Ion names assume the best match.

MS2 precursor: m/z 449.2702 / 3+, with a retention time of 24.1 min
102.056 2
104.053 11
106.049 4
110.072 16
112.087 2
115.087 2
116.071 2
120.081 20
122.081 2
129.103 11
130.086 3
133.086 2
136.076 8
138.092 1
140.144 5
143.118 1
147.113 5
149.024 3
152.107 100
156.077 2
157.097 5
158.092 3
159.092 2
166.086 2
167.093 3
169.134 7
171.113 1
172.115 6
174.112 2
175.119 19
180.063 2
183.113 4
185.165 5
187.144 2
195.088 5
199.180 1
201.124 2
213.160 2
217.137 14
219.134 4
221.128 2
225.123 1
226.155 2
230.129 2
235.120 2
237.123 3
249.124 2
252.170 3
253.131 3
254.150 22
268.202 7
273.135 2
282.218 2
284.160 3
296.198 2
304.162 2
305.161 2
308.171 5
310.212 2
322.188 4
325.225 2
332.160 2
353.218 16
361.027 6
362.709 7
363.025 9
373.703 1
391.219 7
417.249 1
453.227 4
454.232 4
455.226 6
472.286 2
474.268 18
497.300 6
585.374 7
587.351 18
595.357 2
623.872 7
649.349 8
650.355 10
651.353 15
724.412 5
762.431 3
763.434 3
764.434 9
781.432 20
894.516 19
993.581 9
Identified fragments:
* 175.12 = y1
* 304.16 = y2
* 417.25 = y3
* 474.27 = y4
* 587.35 = y5
* 724.41 = y6
* 362.71 = y6(2+)
* 781.43 = y7
* 391.22 = y7(2+)
* 894.52 = y8
* 993.58 = y9
* 497.30 = y9(2+)
* 595.36 = y10(2+)
* 623.87 = y11(2+)
* 157.10 = b2
* 353.22 = b3
* 158.09 = y1-NH3
* 129.10 = a2
* 325.23 = a3
* 308.17 = internal LGH
* 102.06 = immonium E
* 110.07 = immonium H
* 112.09 = immonium R-NH3
ID: VGK[+68.0262]VLGHLGLER - 99%
Mods: crotonylation on K3
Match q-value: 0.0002
Organism: Escherichia coli
Measured neutral mass: 1344.789 Da
Stretches of unproven order: none

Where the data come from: The specimen is from Escherichia coli. Sample conditions: material: whole-cell protein; genotype: wild type; extract: crotonyl-lysine peptide enrichment. Enzyme used for proteolysis: trypsin. Instrument = Q Exactive; fragmentation = HCD.